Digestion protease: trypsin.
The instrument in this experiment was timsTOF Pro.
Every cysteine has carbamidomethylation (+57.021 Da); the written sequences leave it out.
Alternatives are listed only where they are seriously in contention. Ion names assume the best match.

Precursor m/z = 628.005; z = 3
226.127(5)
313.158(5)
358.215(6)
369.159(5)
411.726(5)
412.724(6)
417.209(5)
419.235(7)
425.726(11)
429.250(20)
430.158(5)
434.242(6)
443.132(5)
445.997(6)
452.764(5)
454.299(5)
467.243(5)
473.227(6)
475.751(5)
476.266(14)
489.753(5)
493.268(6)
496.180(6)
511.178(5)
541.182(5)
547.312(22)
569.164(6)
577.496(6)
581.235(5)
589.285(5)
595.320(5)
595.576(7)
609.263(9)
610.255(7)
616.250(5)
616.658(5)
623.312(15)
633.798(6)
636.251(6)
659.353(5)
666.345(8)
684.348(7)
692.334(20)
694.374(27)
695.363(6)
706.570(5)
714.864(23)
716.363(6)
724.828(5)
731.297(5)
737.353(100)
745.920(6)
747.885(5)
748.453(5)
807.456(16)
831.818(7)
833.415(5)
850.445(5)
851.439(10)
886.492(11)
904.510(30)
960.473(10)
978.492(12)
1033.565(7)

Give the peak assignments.
- 417.21: b7-NH3++
- 425.73: b7++
- 429.25: int(PIFA)
- 452.76: y8++
- 476.27: y4
- 489.75: b8++
- 496.18: int(EDHN)
- 547.31: y5
- 595.32: a5
- 623.31: b5
- 659.35: b11-H2O++
- 694.37: y6
- 695.36: b12-NH3++
- 737.35: b6
- 747.89: y13-NH3++
- 807.46: y7
- 833.42: b7-NH3
- 850.45: b7
- 886.49: y8-H2O
- 904.51: y8
- 960.47: b8-H2O
- 978.49: b8

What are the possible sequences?
KLEDHNIQPIFAVTEK (prob. 99%)

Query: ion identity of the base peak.
What appears at m/z 737.353 is b6, namely the first 6 residues (KLEDHN), charge 1+.